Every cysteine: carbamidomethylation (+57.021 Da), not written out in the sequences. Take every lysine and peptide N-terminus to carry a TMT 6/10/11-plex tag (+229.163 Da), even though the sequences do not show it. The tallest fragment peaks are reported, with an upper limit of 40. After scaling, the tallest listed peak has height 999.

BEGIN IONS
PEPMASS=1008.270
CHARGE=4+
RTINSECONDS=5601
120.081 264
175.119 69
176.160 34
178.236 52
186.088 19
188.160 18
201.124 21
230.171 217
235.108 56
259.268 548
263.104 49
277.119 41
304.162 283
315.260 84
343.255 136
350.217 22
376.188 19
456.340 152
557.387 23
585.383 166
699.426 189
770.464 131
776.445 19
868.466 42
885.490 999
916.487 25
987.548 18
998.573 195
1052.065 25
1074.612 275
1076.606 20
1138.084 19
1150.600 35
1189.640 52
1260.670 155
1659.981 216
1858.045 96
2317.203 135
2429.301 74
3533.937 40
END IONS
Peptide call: IIENADIFDFELSQEDM(ox)DKIDALNKDER, very strong
Theoretical neutral mass: 4029.0497 Da
Explained intensity: 82%
Backbone bonds with an ion: 14 of 27
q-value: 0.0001
Species: Bacillus subtilis
Observed mass: 4029.051 Da
Identified fragments: {"immonium F": 120.081, "y(1)": 175.119, "internal-NA": 186.088, "internal-LS": 201.124, "cleaved tag": 230.171, "internal-FD-28": 235.108, "internal-FD": 263.104, "internal-FE": 277.119, "y(2)": 304.162, "a(1)": 315.260, "b(1)": 343.255, "internal-DIF": 376.188, "b(2)": 456.340, "a(3)": 557.387, "b(3)": 585.383, "b(4)": 699.426, "b(5)": 770.464, "y(4)": 776.445, "b(6)-17": 868.466, "b(6)": 885.490, "b(7)": 998.573, "y(7)": 1074.612, "y(8)": 1189.640, "b(9)": 1260.670, "y(10)": 1659.981, "y(12)-64": 1858.045, "y(16)-64": 2317.203}

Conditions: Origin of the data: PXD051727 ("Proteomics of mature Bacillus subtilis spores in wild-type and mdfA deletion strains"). This one is from Bacillus subtilis PY79. Sample conditions: strain: PY79; material: mature spores; extract: high pH reversed-phase peptide fraction; fraction: 4. enzyme=trypsin. Instrument for these spectra: Orbitrap Fusion.